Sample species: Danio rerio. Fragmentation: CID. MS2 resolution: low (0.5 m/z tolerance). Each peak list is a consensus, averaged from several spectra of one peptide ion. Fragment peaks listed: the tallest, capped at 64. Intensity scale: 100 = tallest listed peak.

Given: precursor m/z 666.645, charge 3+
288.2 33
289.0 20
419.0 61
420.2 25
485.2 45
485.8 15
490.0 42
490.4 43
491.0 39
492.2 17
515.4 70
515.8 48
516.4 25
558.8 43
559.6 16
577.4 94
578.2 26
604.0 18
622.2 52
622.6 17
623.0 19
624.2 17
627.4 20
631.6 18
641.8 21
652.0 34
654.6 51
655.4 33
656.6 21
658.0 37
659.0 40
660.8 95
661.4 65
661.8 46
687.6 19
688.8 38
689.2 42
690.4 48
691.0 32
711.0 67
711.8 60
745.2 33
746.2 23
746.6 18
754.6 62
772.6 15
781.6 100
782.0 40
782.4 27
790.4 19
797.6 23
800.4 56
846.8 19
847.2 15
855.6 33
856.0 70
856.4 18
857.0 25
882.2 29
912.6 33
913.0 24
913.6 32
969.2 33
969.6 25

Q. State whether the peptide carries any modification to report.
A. Yes. To report: oxidation on M1.

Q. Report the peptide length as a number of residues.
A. 17 amino acid residues.

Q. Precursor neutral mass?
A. 1996.913 Da. Working: subtract the proton mass 1.00728 from the m/z, then multiply by 3.

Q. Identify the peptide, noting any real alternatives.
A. M(ox)EDTEPYSPELLSAMIR
Reliability: secure, 99%

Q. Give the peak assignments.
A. {"660.8": "precursor-H2O 3+", "577.4": "y5", "515.4": "y9 2+", "856.0": "b15 2+", "419.0": "y3", "622.2": "b5", "690.4": "y6", "485.2": "b8 2+", "558.8": "y10 2+", "490.4": "y4", "689.2": "y12 2+", "288.2": "y2", "912.6": "b16 2+", "882.2": "b7", "790.4": "b14 2+"}

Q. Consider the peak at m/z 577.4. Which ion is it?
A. m/z 577.4 is assigned as y5, that is, the last 5 residues (SAMIR), charge 1+.

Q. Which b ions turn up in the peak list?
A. b5, b7, b8, b14, b15 and b16.

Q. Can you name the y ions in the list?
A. y2, y3, y4, y5, y6, y9, y10 and y12.